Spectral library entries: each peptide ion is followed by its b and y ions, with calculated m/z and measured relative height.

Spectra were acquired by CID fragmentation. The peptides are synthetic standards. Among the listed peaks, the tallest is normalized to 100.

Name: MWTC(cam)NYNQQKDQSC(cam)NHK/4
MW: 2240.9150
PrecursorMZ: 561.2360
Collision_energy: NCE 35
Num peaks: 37
186.753 2 y4^3
199.611 1 y3^2
284.172 1 y2
296.792 1 y7^3
318.127 10 b2
323.142 1 y5^2
339.491 1 y8^3
387.172 4 y6^2
398.215 1 y3
419.175 2 b3
424.863 1 y10^3
444.685 2 y7^2
462.877 5 y11^3
508.733 3 y8^2
517.232 4 y12^3
555.246 12 y13^3
572.762 3 y9^2
608.590 11 y14^3
636.791 21 y10^2
642.272 100 y15^3
645.277 3 y5
693.248 12 b5
693.813 12 y11^2
699.277 12 b16^3
704.299 33 y16^3
735.300 3 b11^2
773.336 1 y6
775.344 3 y12^2
799.330 2 b12^2
832.366 4 y13^2
856.312 1 b6
888.363 1 y7
912.381 2 y14^2
962.905 1 y15^2
970.355 1 b7
1144.516 1 y9
1226.472 1 b9

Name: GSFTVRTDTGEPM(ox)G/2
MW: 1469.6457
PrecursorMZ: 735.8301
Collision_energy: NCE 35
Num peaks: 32
223.075 1 y2
292.129 1 b3
320.127 57 y3
375.201 1 b7^2
393.177 1 b4
449.170 1 y4
483.238 1 b9^2
490.211 1 y9^2
492.245 1 b5
506.192 3 y5
511.749 1 b10^2
539.745 1 y10^2
576.270 1 b11^2
590.269 1 y11^2
607.239 6 y6
624.796 3 b12^2
648.346 8 b6
663.803 2 y12^2
698.314 23 b13^2
707.319 1 y13^2
722.266 1 y7
749.394 2 b7
823.314 6 y8
864.421 7 b8
965.469 12 b9
979.415 9 y9
1022.490 6 b10
1078.483 3 y10
1151.533 100 b11
1179.531 1 y11
1248.585 1 b12
1326.599 1 y12

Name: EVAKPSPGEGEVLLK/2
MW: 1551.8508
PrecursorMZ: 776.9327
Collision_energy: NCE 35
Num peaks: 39
229.118 1 b2
260.197 1 y2
300.155 1 b3
355.198 1 b7^2
373.281 1 y3
428.250 2 b4
448.230 1 b9^2
471.269 1 y9^2
472.349 3 y4
476.740 1 b10^2
514.785 1 y10^2
525.303 1 b5
541.262 1 b11^2
563.311 3 y11^2
590.796 1 b12^2
601.392 1 y5
612.335 1 b6
627.359 10 y12^2
647.338 1 b13^2
658.413 3 y6
662.877 9 y13^2
703.880 1 b14^2
709.388 1 b7
712.411 3 y14^2
766.409 1 b8
787.456 1 y7
844.477 1 y8
895.452 2 b9
941.530 10 y9
952.473 1 b10
1028.562 3 y10
1081.516 2 b11
1125.615 100 y11
1180.584 2 b12
1253.710 1 y12
1293.668 3 b13
1324.747 1 y13
1406.753 3 b14
1423.816 1 y14

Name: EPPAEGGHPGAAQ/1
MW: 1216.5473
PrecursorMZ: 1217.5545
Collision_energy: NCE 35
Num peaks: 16
395.193 1 b4
443.225 22 y5
580.284 5 y6
581.257 1 b6
637.305 1 y7
638.278 1 b7
694.327 16 y8
775.337 46 b8
823.369 4 y9
872.390 2 b9
894.406 15 y10
929.411 3 b10
991.459 78 y11
1000.448 16 b11
1071.485 30 b12
1088.512 100 y12

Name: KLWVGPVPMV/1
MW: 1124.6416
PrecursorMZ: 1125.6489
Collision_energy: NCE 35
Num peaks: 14
346.180 15 y3
428.266 2 b3
445.248 1 y4
527.334 13 b4
542.301 3 y5
584.355 10 b5
599.322 11 y6
681.408 3 b6
698.391 14 y7
780.477 100 b7
877.529 3 b8
884.470 13 y8
997.554 2 y9
1008.570 48 b9

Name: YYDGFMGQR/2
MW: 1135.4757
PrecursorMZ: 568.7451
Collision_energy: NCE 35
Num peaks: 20
175.119 2 y1
246.123 1 y4^2
303.178 2 y2
319.658 1 y5^2
327.134 20 b2
348.168 1 y6^2
360.199 17 y3
405.682 1 y7^2
442.161 17 b3
487.213 5 y8^2
491.239 24 y4
499.182 3 b4
638.308 7 y5
646.251 7 b5
695.329 26 y6
777.291 7 b6
810.356 100 y7
834.313 1 b7
962.371 3 b8
973.420 5 y8

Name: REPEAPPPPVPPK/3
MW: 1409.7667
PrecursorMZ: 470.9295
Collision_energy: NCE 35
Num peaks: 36
143.579 1 b2^2
147.113 1 y1
171.113 1 y3^2
192.106 1 b3^2
220.647 1 y4^2
244.166 1 y2
256.627 1 b4^2
269.173 1 y5^2
286.151 1 b2
292.145 6 b5^2
317.700 1 y6^2
340.672 40 b6^2
341.218 40 y3
366.226 14 y7^2
383.204 1 b3
389.198 21 b7^2
414.753 100 y8^2
437.725 5 b8^2
440.287 1 y4
450.271 8 y9^2
486.251 1 b9^2
512.246 10 b4
535.785 5 b10^2
537.340 7 y5
563.319 1 y11^2
583.283 76 b5
584.311 27 b11^2
634.392 16 y6
680.336 5 b6
731.445 22 y7
777.389 1 b7
828.498 7 y8
874.442 1 b8
899.535 1 y9
1070.563 1 b10
1125.630 1 y11

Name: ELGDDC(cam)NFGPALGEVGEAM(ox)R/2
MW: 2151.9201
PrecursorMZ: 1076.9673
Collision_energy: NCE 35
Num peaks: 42
300.155 1 b3
322.154 1 y2
393.191 4 y3
415.182 1 b4
522.234 3 y4
530.209 1 b5
573.285 1 y11^2
579.255 29 y5
675.330 1 y13^2
678.324 20 y6
690.240 1 b6
732.351 1 y14^2
804.283 4 b7
807.367 9 y7
812.366 3 y15^2
864.388 87 y8
869.880 4 y16^2
927.393 2 y17^2
951.351 13 b8
955.904 21 y18^2
977.472 31 y9
1008.373 8 b9
1012.446 3 y19^2
1048.509 3 y10
1105.426 1 b10
1145.562 53 y11
1176.463 6 b11
1202.583 100 y12
1289.547 19 b12
1346.568 2 b13
1349.652 25 y13
1463.695 8 y14
1475.611 6 b14
1574.679 12 b15
1623.725 6 y15
1631.701 1 b16
1738.752 2 y16
1760.743 4 b17
1831.780 1 b18
1853.779 1 y17
1910.801 1 y18
1978.816 2 b19

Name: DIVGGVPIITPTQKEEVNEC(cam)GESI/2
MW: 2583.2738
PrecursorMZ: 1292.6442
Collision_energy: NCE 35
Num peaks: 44
385.208 1 b4
405.198 1 y4
442.230 5 b5
541.298 21 b6
565.229 12 y5
638.351 5 b7
694.271 5 y6
710.414 1 b14^2
711.314 1 y12^2
751.435 12 b8
774.935 1 b15^2
808.314 20 y7
810.365 3 y14^2
839.457 1 b16^2
860.888 4 y15^2
864.519 21 b9
907.383 9 y8
917.430 3 y16^2
965.567 23 b10
1010.534 4 b19^2
1022.499 100 y18^2
1036.425 6 y9
1062.619 2 b11
1072.033 9 y19^2
1090.549 9 b20^2
1100.544 6 y20^2
1119.060 1 b21^2
1129.054 41 y21^2
1163.667 2 b12
1165.468 6 y10
1178.589 21 y22^2
1235.131 2 y23^2
1293.563 1 y11
1419.821 2 b14
1421.621 4 y12
1522.669 2 y13
1548.863 9 b15
1619.722 74 y14
1677.906 13 b16
1720.769 64 y15
1776.974 31 b17
1833.854 18 y16
1891.017 7 b18
1946.938 2 y17

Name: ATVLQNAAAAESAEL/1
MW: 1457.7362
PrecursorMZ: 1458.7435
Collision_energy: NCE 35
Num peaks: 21
419.214 1 y4
513.303 1 b5
548.256 1 y5
619.293 1 y6
627.346 2 b6
690.330 2 y7
698.383 7 b7
761.368 5 y8
769.420 17 b8
832.405 5 y9
840.457 23 b9
911.495 28 b10
946.448 7 y10
1040.537 47 b11
1074.506 9 y11
1127.569 27 b12
1187.590 9 y12
1198.606 38 b13
1286.659 2 y13
1327.649 100 b14
1387.706 1 y14